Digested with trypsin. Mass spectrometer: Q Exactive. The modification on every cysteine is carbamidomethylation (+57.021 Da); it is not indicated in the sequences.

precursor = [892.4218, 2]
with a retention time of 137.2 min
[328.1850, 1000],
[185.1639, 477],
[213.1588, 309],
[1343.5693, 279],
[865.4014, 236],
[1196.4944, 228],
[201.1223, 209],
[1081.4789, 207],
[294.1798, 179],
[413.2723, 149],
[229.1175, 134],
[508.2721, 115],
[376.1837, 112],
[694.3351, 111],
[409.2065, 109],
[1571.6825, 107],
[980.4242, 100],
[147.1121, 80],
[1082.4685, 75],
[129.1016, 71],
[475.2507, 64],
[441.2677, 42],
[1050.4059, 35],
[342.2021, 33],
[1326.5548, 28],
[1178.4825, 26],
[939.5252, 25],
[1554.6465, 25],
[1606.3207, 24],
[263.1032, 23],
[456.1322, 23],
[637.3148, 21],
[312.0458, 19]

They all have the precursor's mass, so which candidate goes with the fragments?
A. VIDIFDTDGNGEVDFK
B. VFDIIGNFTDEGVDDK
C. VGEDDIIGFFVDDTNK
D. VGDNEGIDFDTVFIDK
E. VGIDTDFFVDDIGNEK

VIDIFDTDGNGEVDFK (A).

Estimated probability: 99%
Fragment annotation: 129.1016 y1-H2O; 147.1121 y1; 185.1639 a2; 201.1223 int(ID-CO); 213.1588 b2; 229.1175 int(ID); 263.1032 int(FD); 294.1798 y2; 328.1850 b3; 342.2021 int(IDI); 376.1837 int(DIF); 409.2065 y3; 413.2723 a4; 441.2677 b4; 508.2721 y4; 637.3148 y5; 694.3351 y6; 865.4014 y8; 980.4242 y9; 1081.4789 y10; 1178.4825 y11-H2O; 1196.4944 y11; 1326.5548 y12-NH3; 1343.5693 y12; 1554.6465 y14-NH3; 1571.6825 y14